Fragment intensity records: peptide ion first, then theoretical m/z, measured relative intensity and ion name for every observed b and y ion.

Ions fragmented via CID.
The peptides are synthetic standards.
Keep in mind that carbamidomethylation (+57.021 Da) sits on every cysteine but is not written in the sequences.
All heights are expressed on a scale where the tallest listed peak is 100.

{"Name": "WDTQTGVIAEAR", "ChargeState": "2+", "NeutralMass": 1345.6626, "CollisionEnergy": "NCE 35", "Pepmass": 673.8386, "mz": [246.156, 302.114, 358.208, 375.199, 403.161, 446.236, 472.762, 523.285, 531.220, 559.320, 580.799, 632.267, 658.388, 689.289, 715.410, 788.357, 816.457, 901.441, 944.516, 972.479, 1045.564, 1101.521, 1160.591, 1172.558], "abundance": [20, 17, 2, 20, 12, 61, 2, 22, 12, 100, 1, 21, 22, 4, 87, 26, 80, 24, 28, 11, 52, 13, 9, 4], "ann": ["y2", "b2", "y7++", "y3", "b3", "y4", "y9++", "y10++", "b4", "y5", "y11++", "b5", "y6", "b6", "y7", "b7", "y8", "b8", "y9", "b9", "y10", "b10", "y11", "b11"]}

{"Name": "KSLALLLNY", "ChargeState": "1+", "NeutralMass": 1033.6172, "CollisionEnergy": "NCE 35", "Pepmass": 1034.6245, "mz": [296.124, 329.218, 400.255, 409.208, 513.340, 522.292, 626.424, 635.376, 706.413, 739.508, 819.497, 853.551, 906.529], "abundance": [1, 2, 5, 2, 23, 2, 51, 4, 4, 100, 3, 54, 2], "ann": ["y2", "b3", "b4", "y3", "b5", "y4", "b6", "y5", "y6", "b7", "y7", "b8", "y8"]}

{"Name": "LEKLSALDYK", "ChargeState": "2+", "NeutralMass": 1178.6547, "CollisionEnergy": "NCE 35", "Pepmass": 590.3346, "mz": [243.134, 286.176, 305.166, 310.176, 371.229, 378.237, 405.224, 425.203, 435.750, 469.271, 484.313, 517.282, 533.793, 538.287, 571.345, 609.324, 642.382, 696.356, 755.466, 809.440, 870.493, 937.535, 1033.556, 1066.578], "abundance": [7, 1, 1, 90, 8, 1, 1, 9, 1, 69, 28, 1, 13, 7, 7, 12, 6, 69, 9, 70, 100, 34, 7, 2], "ann": ["b2", "b5++", "y5++", "y2", "b3", "b7++", "y7++", "y3", "b8++", "y8++", "b4", "b9++", "y9++", "y4", "b5", "y5", "b6", "y6", "b7", "y7", "b8", "y8", "b9", "y9"]}

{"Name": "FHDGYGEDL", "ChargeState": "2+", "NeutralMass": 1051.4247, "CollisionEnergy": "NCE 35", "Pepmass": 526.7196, "mz": [229.095, 247.129, 285.135, 310.627, 339.138, 376.171, 400.162, 403.659, 433.193, 453.185, 457.183, 461.172, 596.256, 620.246, 653.278, 677.268, 768.305, 806.310, 905.364, 921.337], "abundance": [5, 36, 5, 1, 1, 2, 2, 7, 8, 7, 4, 100, 4, 26, 2, 9, 3, 63, 1, 52], "ann": ["b4++", "y2", "b2", "b5++", "b6++", "y3", "b3", "b7++", "y4", "y8++", "b4", "b8++", "y5", "b5", "y6", "b6", "y7", "b7", "y8", "b8"]}

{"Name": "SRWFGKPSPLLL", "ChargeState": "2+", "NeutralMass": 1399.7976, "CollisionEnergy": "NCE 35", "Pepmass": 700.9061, "mz": [244.140, 245.186, 358.270, 381.706, 384.255, 430.220, 430.232, 455.323, 473.748, 522.275, 542.355, 577.288, 578.817, 579.340, 634.310, 635.359, 639.408, 657.390, 762.405, 767.503, 824.524, 859.457, 946.489, 971.592, 1043.542, 1156.626, 1157.672, 1269.710, 1313.773], "abundance": [8, 5, 1, 1, 1, 11, 11, 20, 3, 1, 4, 31, 26, 26, 17, 72, 26, 3, 100, 3, 6, 4, 12, 4, 1, 5, 9, 1, 1], "ann": ["b2", "y2", "y3", "b6++", "y7++", "b3", "b7++", "y4", "b8++", "b9++", "y5", "b4", "b10++", "y10++", "b5", "b11++", "y6", "y11++", "b6", "y7", "y8", "b7", "b8", "y9", "b9", "b10", "y10", "b11", "y11"]}

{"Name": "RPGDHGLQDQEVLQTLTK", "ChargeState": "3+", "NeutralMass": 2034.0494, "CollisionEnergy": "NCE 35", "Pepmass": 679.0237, "mz": [213.608, 231.650, 248.160, 254.161, 282.138, 295.679, 310.649, 311.183, 352.221, 361.245, 367.191, 401.755, 426.210, 431.220, 462.292, 466.277, 488.733, 530.306, 552.763, 563.268, 590.351, 617.284, 620.290, 651.849, 666.818, 703.435, 708.391, 723.360, 733.374, 736.901, 802.503, 805.431, 837.913, 861.433, 891.455, 894.455, 931.546, 939.981, 944.979, 976.460, 1059.604, 1104.518, 1174.631, 1233.561, 1302.690, 1332.629, 1445.713, 1472.796], "abundance": [1, 1, 7, 9, 4, 1, 12, 4, 1, 5, 13, 2, 20, 51, 22, 1, 100, 5, 57, 24, 25, 79, 12, 10, 92, 70, 1, 39, 26, 6, 62, 18, 16, 13, 18, 21, 43, 7, 9, 14, 28, 2, 24, 1, 3, 2, 1, 1], "ann": ["b4++", "y4++", "y2", "b2", "b5++", "y5++", "b6++", "b3", "y6++", "y3", "b7++", "y7++", "b4", "b8++", "y4", "y8++", "b9++", "y9++", "b10++", "b5", "y5", "b11++", "b6", "y11++", "b12++", "y6", "y12++", "b13++", "b7", "y13++", "y7", "y14++", "b15++", "b8", "y16++", "b16++", "y8", "y17++", "b17++", "b9", "y9", "b10", "y10", "b11", "y11", "b12", "b13", "y13"]}

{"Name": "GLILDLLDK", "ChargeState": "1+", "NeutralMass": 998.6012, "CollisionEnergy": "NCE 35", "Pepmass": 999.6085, "mz": [284.197, 375.224, 397.281, 488.308, 512.308, 603.335, 625.392, 716.419, 738.476, 829.503, 853.503], "abundance": [1, 14, 13, 58, 44, 41, 76, 100, 53, 60, 53], "ann": ["b3", "y3", "b4", "y4", "b5", "y5", "b6", "y6", "b7", "y7", "b8"]}

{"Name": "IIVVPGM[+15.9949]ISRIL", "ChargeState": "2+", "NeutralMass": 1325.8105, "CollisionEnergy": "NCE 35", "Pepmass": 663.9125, "mz": [227.175, 245.186, 326.244, 401.287, 403.234, 425.312, 451.760, 488.319, 501.294, 522.365, 541.823, 550.828, 579.386, 598.365, 601.403, 607.370, 726.422, 748.439, 805.460, 839.506, 902.513, 926.538, 1001.581, 1082.639, 1100.650, 1195.723, 1213.734], "abundance": [12, 2, 26, 3, 1, 24, 13, 3, 12, 1, 22, 7, 1, 27, 1, 1, 1, 1, 2, 3, 100, 3, 17, 12, 12, 1, 1], "ann": ["b2", "y2", "b3", "y3", "y7++", "b4", "y8++", "y4", "y9++", "b5", "b10++", "y10++", "b6", "b11++", "y5", "y11++", "b7", "y6", "y7", "b8", "y8", "b9", "y9", "b10", "y10", "b11", "y11"]}

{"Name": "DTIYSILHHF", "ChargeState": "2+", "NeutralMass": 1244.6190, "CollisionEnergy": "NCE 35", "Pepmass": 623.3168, "mz": [217.082, 303.145, 330.166, 333.690, 377.206, 440.204, 458.737, 472.248, 493.229, 515.279, 540.777, 553.288, 565.803, 580.261, 666.372, 693.345, 753.404, 806.429, 916.468, 943.488, 1029.552, 1080.547], "abundance": [7, 23, 13, 1, 1, 26, 27, 1, 7, 46, 26, 36, 20, 5, 26, 3, 94, 3, 100, 13, 10, 6], "ann": ["b2", "y2", "b3", "y5++", "y6++", "y3", "y7++", "b8++", "b4", "y8++", "b9++", "y4", "y9++", "b5", "y5", "b6", "y6", "b7", "y7", "b8", "y8", "b9"]}

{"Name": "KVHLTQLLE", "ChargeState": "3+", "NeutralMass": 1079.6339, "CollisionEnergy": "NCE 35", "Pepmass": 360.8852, "mz": [148.060, 183.118, 228.171, 261.145, 365.230, 374.229, 410.756, 427.243, 467.298, 476.777, 502.287, 579.361, 707.420, 820.504], "abundance": [22, 1, 1, 2, 1, 1, 19, 1, 100, 2, 1, 1, 1, 1], "ann": ["y1", "b3++", "b2", "y2", "b3", "y3", "b7++", "y7++", "b8++", "y8++", "y4", "b5", "b6", "b7"]}

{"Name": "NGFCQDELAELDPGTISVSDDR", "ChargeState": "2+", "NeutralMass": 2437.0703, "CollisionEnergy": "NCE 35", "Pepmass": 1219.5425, "mz": [405.173, 479.171, 492.205, 581.273, 591.273, 607.229, 637.815, 678.305, 702.336, 722.256, 791.389, 794.397, 851.299, 892.437, 916.431, 949.458, 964.383, 980.461, 1035.420, 1046.511, 1060.476, 1134.010, 1161.538, 1162.521, 1164.463, 1274.622, 1277.547, 1392.574, 1403.665, 1474.702, 1489.626, 1546.648, 1587.786, 1647.696, 1716.829, 1760.780, 1831.856, 1847.812, 1946.880, 1959.914], "abundance": [1, 1, 5, 1, 2, 1, 1, 17, 1, 2, 5, 1, 1, 3, 1, 3, 5, 1, 7, 100, 3, 3, 39, 11, 10, 15, 14, 53, 16, 13, 1, 2, 5, 2, 4, 8, 2, 2, 4, 1], "ann": ["y3", "b4", "y4", "y11++", "y5", "b5", "y12++", "y6", "y13++", "b6", "y7", "y15++", "b7", "y8", "y17++", "y9", "b8", "y18++", "b9", "y10", "y19++", "y20++", "y11", "y21++", "b10", "y12", "b11", "b12", "y13", "y14", "b13", "b14", "y15", "b15", "y16", "b16", "y17", "b17", "b18", "y18"]}

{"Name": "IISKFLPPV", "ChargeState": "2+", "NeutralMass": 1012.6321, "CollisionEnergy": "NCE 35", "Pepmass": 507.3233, "mz": [215.139, 227.175, 295.189, 312.192, 314.207, 394.239, 400.257, 425.276, 442.302, 448.784, 572.344, 589.371, 700.439, 702.455, 787.471, 799.508, 896.560, 900.555], "abundance": [12, 14, 1, 100, 1, 1, 3, 1, 1, 74, 1, 1, 1, 95, 51, 9, 1, 2], "ann": ["y2", "b2", "b5++", "y3", "b3", "y7++", "b7++", "y4", "b4", "b8++", "y5", "b5", "y6", "b6", "y7", "b7", "b8", "y8"]}

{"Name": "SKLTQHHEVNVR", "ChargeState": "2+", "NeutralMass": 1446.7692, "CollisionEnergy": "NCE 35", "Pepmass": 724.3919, "mz": [216.134, 274.187, 329.218, 388.230, 445.733, 481.246, 487.299, 558.325, 560.286, 616.341, 695.383, 753.400, 832.442, 890.459, 961.485, 1018.518, 1060.553, 1119.565, 1174.596, 1232.649, 1273.665], "abundance": [3, 3, 7, 6, 7, 3, 26, 7, 54, 100, 39, 88, 12, 73, 12, 19, 13, 17, 4, 12, 3], "ann": ["b2", "y2", "b3", "y3", "y7++", "b8++", "y4", "b5", "y9++", "y5", "b6", "y6", "b7", "y7", "b8", "y8", "b9", "y9", "b10", "y10", "b11"]}